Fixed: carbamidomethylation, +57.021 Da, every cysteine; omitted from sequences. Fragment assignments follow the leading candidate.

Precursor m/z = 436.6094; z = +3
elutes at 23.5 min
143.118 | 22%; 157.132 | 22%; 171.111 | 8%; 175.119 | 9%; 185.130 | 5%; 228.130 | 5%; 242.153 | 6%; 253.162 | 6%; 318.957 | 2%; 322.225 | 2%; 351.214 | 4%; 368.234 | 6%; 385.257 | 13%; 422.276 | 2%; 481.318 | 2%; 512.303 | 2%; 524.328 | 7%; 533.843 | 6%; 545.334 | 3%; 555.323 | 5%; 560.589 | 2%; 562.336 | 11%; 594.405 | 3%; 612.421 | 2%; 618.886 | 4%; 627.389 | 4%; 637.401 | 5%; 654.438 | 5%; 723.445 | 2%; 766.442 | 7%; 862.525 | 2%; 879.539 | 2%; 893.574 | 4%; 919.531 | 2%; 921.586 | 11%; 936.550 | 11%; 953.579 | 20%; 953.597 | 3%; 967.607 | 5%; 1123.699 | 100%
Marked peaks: 175.119 [y1 +R]; 385.257 [y3 +PL]; 654.438 [y5 +IR]; 953.597 [y8 +GLE]; 533.843 [y9 2+ +L]; 1123.699 [y10 +G]; 618.886 [y11 2+ +L]; 185.130 [b2 +AL]; 242.153 [b3 +G]; 368.234 [y3-NH3]; 524.328 [y4-NH3]; 879.539 [y7-NH3]; 936.550 [y8-NH3]; 157.132 [a2]
Peptide call: ALGLGLEIRPLR (almost certain)
PTMs: none; Chemical formula: C59H106N18O15; Calculated monoisotopic mass: 1306.8085 Da; Precursor mass error: -1.6 ppm; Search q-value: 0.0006; Measured neutral mass: 1306.806 Da; Residues whose order the peaks leave open: G5-E7, I8-R9, P10-L11

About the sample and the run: Digestion was done with trypsin. Tandem mass spectra were obtained on TripleTOF 5600.